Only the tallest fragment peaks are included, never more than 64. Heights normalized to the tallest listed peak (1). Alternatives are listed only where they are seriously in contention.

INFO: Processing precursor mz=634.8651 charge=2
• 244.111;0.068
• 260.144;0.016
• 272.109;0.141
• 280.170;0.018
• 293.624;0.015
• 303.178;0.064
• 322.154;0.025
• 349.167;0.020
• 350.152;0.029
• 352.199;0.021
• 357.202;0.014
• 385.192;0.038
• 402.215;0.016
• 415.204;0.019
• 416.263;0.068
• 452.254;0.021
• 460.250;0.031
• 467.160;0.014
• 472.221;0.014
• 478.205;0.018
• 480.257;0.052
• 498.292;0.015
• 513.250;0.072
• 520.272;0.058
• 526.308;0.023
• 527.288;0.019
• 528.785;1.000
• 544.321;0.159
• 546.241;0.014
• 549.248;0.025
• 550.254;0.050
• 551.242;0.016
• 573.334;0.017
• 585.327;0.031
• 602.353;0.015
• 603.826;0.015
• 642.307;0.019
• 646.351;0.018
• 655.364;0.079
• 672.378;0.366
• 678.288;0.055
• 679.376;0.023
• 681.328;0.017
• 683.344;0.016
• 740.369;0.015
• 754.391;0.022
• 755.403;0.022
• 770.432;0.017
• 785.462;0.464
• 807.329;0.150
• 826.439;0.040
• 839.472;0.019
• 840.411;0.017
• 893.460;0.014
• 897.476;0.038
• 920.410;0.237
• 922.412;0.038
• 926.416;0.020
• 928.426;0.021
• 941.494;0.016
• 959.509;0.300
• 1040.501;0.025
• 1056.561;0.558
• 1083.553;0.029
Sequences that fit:
1) VLPC(+71.04)IQQIQR (99%)
Mass error: +6.7 ppm; Share of listed intensity explained: 71%; Bonds covered: 8 of 9; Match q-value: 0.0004; Taxon: Homo sapiens; Termini: one end was not made by the enzyme
Fragment annotation: 303.178 is y2 | 416.263 is y3 | 544.321 is y4 | 672.378 is y5 | 785.462 is y6 | 959.509 is y7 | 480.257 is y7(2+) | 1056.561 is y8 | 528.785 is y8(2+) | 585.327 is y9(2+) | 526.308 is y4-H2O | 527.288 is y4-NH3 | 520.272 is y8-NH3(2+) | 244.111 is internal PC(+71.04)-CO | 272.109 is internal PC(+71.04) | 385.192 is internal LPC(+71.04) | 513.250 is internal PC(+71.04)IQ | 754.391 is internal PC(+71.04)IQQI

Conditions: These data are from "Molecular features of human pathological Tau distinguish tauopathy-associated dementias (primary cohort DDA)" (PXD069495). The sample originates from Homo sapiens. The sample: material: cerebral cortex; clinical group: chronic traumatic encephalopathy; extract: sarkosyl-insoluble fraction. Digestion was done with trypsin. Analysis was carried out on timsTOF Pro.